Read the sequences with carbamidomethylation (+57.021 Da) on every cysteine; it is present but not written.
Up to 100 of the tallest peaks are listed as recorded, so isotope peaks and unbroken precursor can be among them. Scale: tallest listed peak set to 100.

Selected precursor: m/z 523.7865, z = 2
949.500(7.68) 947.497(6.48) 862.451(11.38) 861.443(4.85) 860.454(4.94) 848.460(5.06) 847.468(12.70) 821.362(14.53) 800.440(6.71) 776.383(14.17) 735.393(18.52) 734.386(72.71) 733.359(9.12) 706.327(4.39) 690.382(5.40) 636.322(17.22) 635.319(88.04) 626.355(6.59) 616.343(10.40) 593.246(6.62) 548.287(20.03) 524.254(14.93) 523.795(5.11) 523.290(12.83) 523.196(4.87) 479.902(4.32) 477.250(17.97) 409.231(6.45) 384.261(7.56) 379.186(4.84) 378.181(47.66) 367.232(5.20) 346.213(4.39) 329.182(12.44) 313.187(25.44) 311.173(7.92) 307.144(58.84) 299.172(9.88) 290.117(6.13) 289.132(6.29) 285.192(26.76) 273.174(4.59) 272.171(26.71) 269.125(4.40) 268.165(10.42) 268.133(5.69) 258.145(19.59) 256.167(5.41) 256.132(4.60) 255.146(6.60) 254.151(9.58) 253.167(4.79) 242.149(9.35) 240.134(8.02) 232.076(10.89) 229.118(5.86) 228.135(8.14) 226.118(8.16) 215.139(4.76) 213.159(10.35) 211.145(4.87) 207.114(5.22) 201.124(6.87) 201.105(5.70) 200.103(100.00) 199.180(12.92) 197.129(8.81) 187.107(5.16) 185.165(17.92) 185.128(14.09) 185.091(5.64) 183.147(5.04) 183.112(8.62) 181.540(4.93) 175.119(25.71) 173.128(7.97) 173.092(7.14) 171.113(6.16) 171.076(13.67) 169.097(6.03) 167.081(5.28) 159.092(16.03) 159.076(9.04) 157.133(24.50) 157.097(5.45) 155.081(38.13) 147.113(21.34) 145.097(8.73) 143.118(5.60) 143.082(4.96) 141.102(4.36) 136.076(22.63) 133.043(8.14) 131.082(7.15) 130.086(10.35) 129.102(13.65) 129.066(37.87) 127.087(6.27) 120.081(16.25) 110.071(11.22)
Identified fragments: y1 147.113; y2 307.144; y3 378.181; y4 477.250; y5 548.287; y6 635.319; y7 734.386; y8 847.468; b2 129.066; b3 200.103; b4 313.187; y1-H2O 129.102; y1-NH3 130.086; y2-H2O 289.132; y2-NH3 290.117; a4 285.192; int. SA-CO 131.082; int. AA 143.082; int. AV-CO 143.118; int. AL-CO 157.133; int. SA 159.076; int. VS-H2O 169.097; int. AV 171.113; int. AL 185.128; int. LV-CO 185.165; int. VS 187.107; int. LV 213.159; int. AC 232.076; int. VSA-H2O 240.134; int. AVA 242.149; int. AAL 256.167; int. VSA 258.145; int. SAVA 329.182; imm C(cam) 133.043; b3 iso1 201.105; y3 iso1 379.186; y6 iso1 636.322; y7 iso1 735.393
Assignment: GAALVSAVACK (almost certain)
PTMs: only the fixed ones
Theoretical neutral mass: 1045.5590 Da
Error: -0.5 ppm
Explained intensity: 59%
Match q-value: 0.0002
Protein: Hexokinase-4 (Gck, P52792)
Position in protein: 448-458
Stretches of unproven order: G1-A2

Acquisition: Sampled organism(s): Mus musculus. Proteolysis was carried out with trypsin. Fragmentation by HCD; spectra measured on LTQ Orbitrap Elite.